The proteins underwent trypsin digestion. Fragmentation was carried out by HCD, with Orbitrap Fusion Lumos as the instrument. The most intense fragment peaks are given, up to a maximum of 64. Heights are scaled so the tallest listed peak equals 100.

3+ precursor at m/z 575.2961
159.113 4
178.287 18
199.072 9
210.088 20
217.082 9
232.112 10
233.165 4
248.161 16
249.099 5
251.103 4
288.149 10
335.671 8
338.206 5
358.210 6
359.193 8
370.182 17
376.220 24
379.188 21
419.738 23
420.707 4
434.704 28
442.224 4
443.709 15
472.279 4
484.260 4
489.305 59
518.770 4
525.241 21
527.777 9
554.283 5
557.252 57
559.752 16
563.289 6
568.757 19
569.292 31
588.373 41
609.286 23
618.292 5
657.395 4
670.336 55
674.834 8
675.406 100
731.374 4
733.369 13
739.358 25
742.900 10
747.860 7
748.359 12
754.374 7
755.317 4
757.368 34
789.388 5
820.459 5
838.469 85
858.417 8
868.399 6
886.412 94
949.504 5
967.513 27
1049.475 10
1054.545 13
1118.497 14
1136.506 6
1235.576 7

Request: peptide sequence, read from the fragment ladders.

Given a precursor m/z of 575.2961 and a charge of 3+, the neutral mass equals 1722.866 Da.

y ions: C-terminus first, starting mass water plus a proton (19.018):
y2 248.161: +229.143 = a gap that could be K + T
y3 376.220: +128.059 = Q
y4 489.305: +113.085 = L/I
y5 588.373: +99.068 = V
y6 675.406: +87.033 = S
y7 838.469: +163.063 = Y
y8 967.513: +129.044 = E
y9 1054.545: +87.032 = S
From the last y ion up to MH+: 669.33 = a gap, not read here

Here is the b series, read from the N-terminus and starting from a proton (1.007):
b2 288.149: +287.142 = a gap that could be M + R, or T + W
b4 442.224: +154.075 = a gap that could be G + P
b5 557.252: +115.028 = D
b6 670.336: +113.084 = L/I
b7 757.368: +87.032 = S
b8 886.412: +129.044 = E
b9 1049.475: +163.063 = Y
b10 1136.506: +87.031 = S
b11 1235.576: +99.070 = V

So far the sequence reads [gap 287.142][gap 154.075]DLSEYSVLQ[gap 229.143], with masses in place of the unread parts. Leu and Ile weigh the same, so both are written L.

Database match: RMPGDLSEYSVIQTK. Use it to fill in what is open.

- RM: calculated 287.142, observed 287.142
- PG: calculated 154.074, observed 154.075
- TK: calculated 229.143, observed 229.143
The peptide's calculated mass is 1722.861 Da.

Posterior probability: 0.99
Marked peaks:
y2: 248.161
y3: 376.220
y4: 489.305
y5: 588.373
y6: 675.406
y6++: 338.206
y7: 838.469
y7++: 419.738
y8: 967.513
y8++: 484.260
y9: 1054.545
y9++: 527.777
b2: 288.149
b4: 442.224
b5: 557.252
b6: 670.336
b6++: 335.671
b7: 757.368
b7++: 379.188
b8: 886.412
b8++: 443.709
b9: 1049.475
b9++: 525.241
b10: 1136.506
b10++: 568.757
b11: 1235.576
b11++: 618.292
b12++: 674.834
b14++: 789.388
y3-H2O: 358.210
y3-NH3: 359.193
y4-NH3: 472.279
y6-H2O: 657.395
y7-H2O: 820.459
y8-H2O: 949.504
y9-H2O++: 518.770
b7-H2O: 739.358
b7-H2O++: 370.182
b8-H2O: 868.399
b8-H2O++: 434.704
b10-H2O: 1118.497
b10-H2O++: 559.752
b11-H2O++: 609.286
a8: 858.417
parent-H2O+++: 569.292
int SE-H2O: 199.072
int SE: 217.082
int YS: 251.103